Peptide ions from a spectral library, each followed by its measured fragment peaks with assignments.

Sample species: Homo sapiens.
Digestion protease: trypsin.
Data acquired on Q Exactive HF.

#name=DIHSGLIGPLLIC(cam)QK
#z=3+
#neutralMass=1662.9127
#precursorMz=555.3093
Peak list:
136.076,100 | 120.081,100 | 661.369,70 = y5 | 623.312,61 = b6 | 548.285,53 = y4 |
435.202,51 = y3 | 147.113,50 = y1 | 793.420,49 = b8 | 207.112,44 | 129.102,35 = y1-H2O |
774.456,35 = y6 | 522.292,32 | 246.181,32 | 510.229,28 = b5 | 183.149,27 = int. PL-CO |
130.086,23 = y1-NH3 | 595.318,22 = a6 | 130.065,20 | 155.081,19 = int. GP | 616.365,18 |
736.392,18 = b7 | 199.180,17 | 884.440,17 | 211.144,16 = int. PL | 871.507,15 = y7 |
928.520,15 = y8 | 369.105,14 | 371.100,14 | 275.170,14 = y2 | 1003.559,14 = b10 |
235.143,14 | 374.238,14 | 357.212,13 | 127.086,13 = int. GP-CO | 366.174,13 = b3 |
277.117,12 | 651.334,8 | 436.200,8 | 258.144,8 = y2-NH3 | 680.338,7 |
268.167,7 = int. IGP | 260.196,7 | 775.450,7 | 175.119,7 | 503.277,7 |
263.138,7 | 249.122,7 | 375.229,6 | 178.051,6 | 492.215,6 = b5-H2O |
231.095,6 | 733.385,6 | 839.420,6 | 436.262,6 = y7++ | 203.101,6 |
159.092,6 | 289.098,5 = int. C(cam)Q | 235.107,5 | 617.356,5 | 210.026,5 |
898.476,5 | 215.303,5 | 240.134,5 | 136.087,5
Estimated probability: 0.99

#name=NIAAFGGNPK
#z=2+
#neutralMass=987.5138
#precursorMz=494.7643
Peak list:
200.139,100 = a2 | 761.391,42 = y8 | 86.097,34 = imm(L/I) | 228.134,30 = b2 | 690.354,20 = y7 |
619.322,16 = y6 | 472.252,14 = y5 | 129.102,14 = y1-H2O | 299.171,14 = b3 | 183.113,13 |
244.165,12 = y2 | 155.118,11 | 147.113,9 = y1 | 84.081,7 = imm(K-NH3) | 88.040,7 |
70.066,6 = imm(P) | 199.108,6 | 484.776,6 | 227.102,5 | 120.081,5 = imm(F) |
136.075,5 | 130.086,5 = y1-NH3 | 72.081,5 | 276.155,5 | 175.119,5 |
258.144,3 | 141.102,2 | 501.208,2 | 130.065,2 | 884.459,2 |
402.180,2 | 102.055,2 | 110.071,2 | 711.412,2 | 226.155,2 = y2-H2O |
169.133,2 | 240.135,2 | 358.208,2 = y3 | 282.146,2 = b3-NH3 | 415.232,2 = y4 |
115.087,2 | 201.123,2 | 87.056,2 = a1 | 760.466,2 | 341.183,2 = y3-NH3 |
159.091,2 | 564.361,2 | 518.224,2 | 342.147,1 | 107.722,1 |
101.071,1
Estimated probability: 0.99

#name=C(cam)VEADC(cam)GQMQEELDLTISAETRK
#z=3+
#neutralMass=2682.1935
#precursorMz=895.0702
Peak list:
1221.630,100 | 232.111,96 = a2 | 1033.551,81 | 211.144,78 | 1320.693,70 |
1120.577,59 | 766.423,55 | 310.212,52 | 260.106,48 = b2 | 765.921,43 |
244.164,41 | 691.368,41 = y6 | 836.935,38 | 1097.547,36 | 389.148,36 = b3 |
1530.840,35 | 532.286,33 | 1305.696,31 | 1531.816,31 | 1212.553,30 = y21++ |
905.500,30 = y8 | 1223.619,29 | 368.154,28 | 1133.611,26 = y10 | 602.346,25 |
804.451,24 = y7 | 1148.034,23 = y20++ | 1112.504,22 = y19++ | 902.498,21 | 1322.666,21 |
1100.569,21 | 1054.992,20 = y18++ | 1433.753,20 | 1204.047,20 = y21-NH3++ | 1299.647,20 |
210.024,20 | 575.289,19 | 302.490,16 | 480.280,12 | 604.342,12 = y5 |
1178.612,12 | 302.451,12 | 688.372,12 = y12++ | 660.843,11 | 1018.583,11 = y9 |
1177.602,11 | 215.138,10 | 411.260,10 | 1504.768,10 = y13 | 355.197,10 |
395.222,10 | 543.320,10 | 1228.629,10 | 1065.562,10 | 284.196,10 |
1149.009,9 | 661.354,9 | 258.144,9 | 975.481,9 | 1000.535,9 |
973.479,9 | 498.288,9 | 454.263,9 | 1376.734,8
Estimated probability: 0.99

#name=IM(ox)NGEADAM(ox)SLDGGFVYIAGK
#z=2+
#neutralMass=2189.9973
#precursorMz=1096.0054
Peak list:
1642.758,100 | 1641.769,75 | 275.172,49 = y3 | 551.320,42 = y5 | 1009.489,41 = y10-NH3 |
911.500,39 = y9 | 1490.683,38 | 388.253,38 = y4 | 204.086,36 | 1226.646,32 = y12 |
1026.519,32 = y10 | 1138.523,28 | 168.065,28 | 1139.554,27 | 1010.471,26 |
1373.660,26 = y13 | 302.494,26 | 204.134,23 = y2 | 261.126,23 = b2 | 180.101,23 |
1444.690,21 = y14 | 366.140,20 | 938.443,19 | 1630.769,19 = y16 | 175.119,19 |
1559.735,19 = y15 | 1398.662,18 | 661.340,18 | 186.076,18 | 415.230,17 |
650.382,17 = y6 | 1129.574,16 | 973.499,10 | 1289.125,9 | 1011.492,9 |
244.094,9 | 178.053,9 | 363.165,9 | 171.113,8 | 1309.678,8 = y13-CH4SO |
1566.737,8 | 1150.527,8 | 341.184,7 | 992.432,7 | 240.135,7 |
1495.732,7 = y15-CH4SO | 275.204,7 | 1136.541,7 | 169.097,7 | 886.469,7 |
1131.058,7 | 408.221,7 | 1049.501,7 | 561.232,7 = b5 | 633.280,7 |
824.418,6 | 508.292,6 | 912.490,6 | 171.075,6 | 274.092,6 |
688.222,6 | 303.176,6 | 316.092,6 | 675.332,5
Estimated probability: 0.99

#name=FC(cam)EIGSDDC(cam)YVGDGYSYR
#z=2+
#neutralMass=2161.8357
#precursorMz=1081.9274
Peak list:
1613.618,100 = y14 | 817.348,81 = y7 | 437.149,78 = b3 | 645.299,64 = y5 | 308.106,54 = b2 |
916.415,34 = y8 | 346.139,32 | 1726.704,28 = y15 | 1556.599,25 = y13 | 165.102,25 |
1239.513,25 = y10 | 1354.540,24 = y11 | 1469.563,20 = y12 | 425.213,18 = y3 | 1855.752,18 = y16 |
1079.472,17 = y9 | 217.097,16 | 290.080,15 = int. C(cam)E | 403.164,13 = int. C(cam)EI | 550.233,11 = b4 |
204.087,11 | 760.332,11 = y6 | 291.080,10 | 175.119,9 = y1 | 1837.726,8 = y16-H2O |
522.239,8 = a4 | 280.112,7 = a2 | 1595.596,6 = y14-H2O | 338.182,6 = y2 | 168.065,5 |
588.274,5 = y4 | 186.076,4 | 797.276,4 | 366.138,4 | 178.052,4 |
409.153,3 = a3 | 800.316,3 = y7-NH3 | 215.139,2 | 375.168,2 | 1709.686,2 = y15-NH3 |
698.208,2 | 191.117,2 | 199.071,2 | 439.148,2 | 262.085,2 = int. C(cam)E-CO |
1839.708,2 | 210.025,2 | 505.213,2 | 274.091,2 | 757.345,2 |
397.167,1 | 484.205,1 | 535.135,1 | 1336.500,1 | 429.210,1 |
321.155,1 = y2-NH3 | 545.285,1 | 879.323,1 | 292.080,1 | 488.197,1 |
375.116,1 = int. GSDD | 460.186,1 = int. C(cam)EIG | 226.038,1
Estimated probability: 0.99